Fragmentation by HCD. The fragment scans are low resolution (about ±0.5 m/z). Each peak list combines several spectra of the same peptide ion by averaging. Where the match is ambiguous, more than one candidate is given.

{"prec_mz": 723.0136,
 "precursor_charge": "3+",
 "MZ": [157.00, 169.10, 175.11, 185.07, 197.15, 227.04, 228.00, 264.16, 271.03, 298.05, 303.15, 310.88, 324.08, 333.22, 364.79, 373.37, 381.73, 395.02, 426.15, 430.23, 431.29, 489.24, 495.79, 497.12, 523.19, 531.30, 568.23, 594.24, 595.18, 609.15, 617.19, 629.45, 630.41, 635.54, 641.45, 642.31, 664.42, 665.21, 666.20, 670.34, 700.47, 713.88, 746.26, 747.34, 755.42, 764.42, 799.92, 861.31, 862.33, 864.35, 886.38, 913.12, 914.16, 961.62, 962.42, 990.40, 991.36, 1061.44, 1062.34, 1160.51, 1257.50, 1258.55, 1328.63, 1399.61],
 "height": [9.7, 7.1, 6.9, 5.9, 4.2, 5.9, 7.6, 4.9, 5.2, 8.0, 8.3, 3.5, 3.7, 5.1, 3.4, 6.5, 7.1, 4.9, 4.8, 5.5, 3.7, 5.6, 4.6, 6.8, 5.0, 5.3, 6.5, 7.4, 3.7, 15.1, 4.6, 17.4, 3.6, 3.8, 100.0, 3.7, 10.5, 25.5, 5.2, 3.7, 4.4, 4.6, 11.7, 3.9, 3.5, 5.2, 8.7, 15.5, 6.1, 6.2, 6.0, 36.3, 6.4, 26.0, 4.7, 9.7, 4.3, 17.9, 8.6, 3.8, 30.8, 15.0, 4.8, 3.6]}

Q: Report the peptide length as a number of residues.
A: Peptide length = 21 residues.

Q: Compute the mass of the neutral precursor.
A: (m/z − 1.00728) × 3 = 2166.019 Da.

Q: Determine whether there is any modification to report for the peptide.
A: No, none to report.

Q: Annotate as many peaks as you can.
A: y1-H2O 157.00, y1 175.11, b3-H2O 228.00, y2 303.15, y4 489.24, y9^2+ 531.30, y17^3+ 609.15, y5 617.19, y11^2+ 629.45, y18^3+ 641.45, y12^2+ 665.21, y13^2+ 700.47, y6 746.26, y6 iso1 747.34, y14^2+ 764.42, y15^2+ 799.92, y7 861.31, y7 iso1 862.33, y16^2+ 864.35, y17^2+ 913.12, y18^2+ 961.62, y8 990.40, y8 iso1 991.36, y9 1061.44, y9 iso1 1062.34, y10 1160.51, y11 1257.50, y11 iso1 1258.55, y12 1328.63, y13 1399.61

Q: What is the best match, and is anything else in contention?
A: ASSPPEAQAAPVAEDEQGEKR
Certainty: 0.99